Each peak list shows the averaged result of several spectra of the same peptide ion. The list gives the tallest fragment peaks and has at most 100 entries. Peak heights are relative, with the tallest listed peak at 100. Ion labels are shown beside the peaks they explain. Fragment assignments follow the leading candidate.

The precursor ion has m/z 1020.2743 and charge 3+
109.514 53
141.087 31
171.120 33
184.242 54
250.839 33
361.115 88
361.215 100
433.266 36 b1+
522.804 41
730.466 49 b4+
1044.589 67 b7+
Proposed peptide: (+304.21)-QLALQEGLLVGISSGAAAAAAIQVAK(+304.21) (confidence 60%)

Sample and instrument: Derived from Arabidopsis thaliana. Fragmentation technique: HCD.